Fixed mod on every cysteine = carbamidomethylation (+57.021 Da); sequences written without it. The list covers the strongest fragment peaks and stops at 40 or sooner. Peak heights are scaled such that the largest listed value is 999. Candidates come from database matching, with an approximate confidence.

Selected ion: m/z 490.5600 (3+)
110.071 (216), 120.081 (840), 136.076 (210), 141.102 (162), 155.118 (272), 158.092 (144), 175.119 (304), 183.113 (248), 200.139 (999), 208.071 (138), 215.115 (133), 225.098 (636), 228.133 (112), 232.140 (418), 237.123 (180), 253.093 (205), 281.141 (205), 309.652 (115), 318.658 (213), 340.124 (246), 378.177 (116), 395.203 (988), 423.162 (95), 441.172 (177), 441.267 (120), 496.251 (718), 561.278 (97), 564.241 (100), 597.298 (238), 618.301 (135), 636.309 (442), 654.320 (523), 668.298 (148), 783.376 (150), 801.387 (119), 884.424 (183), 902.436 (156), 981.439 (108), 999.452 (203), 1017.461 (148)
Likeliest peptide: NISHDTFGTTYGR with an M+1 precursor
Conf.: more likely than not, 75%
Other contenders: N(deam)ISHDTFGTTYGR - less likely, 15%
Protein match: Ribosome production factor 2 homolog (RPF2, Q9H7B2); Residues: 253-265; Organism: Homo sapiens; Precursor neutral mass: 1468.658 Da (M+1 peak)
What each peak is, taking the likeliest candidate: {"y_1": 175.119, "y_2": 232.140, "y_3": 395.203, "y_4": 496.251, "y_5": 597.298, "y_6": 654.320, "y_7": 801.387, "y_8": 902.436, "y_9": 1017.461, "b_2": 228.133, "b_6": 668.298, "y_1-NH3": 158.092, "y_2-NH3": 215.115, "y_3-NH3": 378.177, "y_6-H2O": 636.309, "y_6-H2O^2": 318.658, "y_7-H2O": 783.376, "y_8-H2O": 884.424, "y_9-H2O": 999.452, "a_2": 200.139, "internal SH": 225.098, "internal HD": 253.093, "internal SHD": 340.124, "internal SHDT": 441.172, "imm. H": 110.071, "imm. F": 120.081, "imm. Y": 136.076}

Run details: Species sampled: Homo sapiens. The proteins were cleaved with trypsin. Tandem mass spectra were obtained by HCD.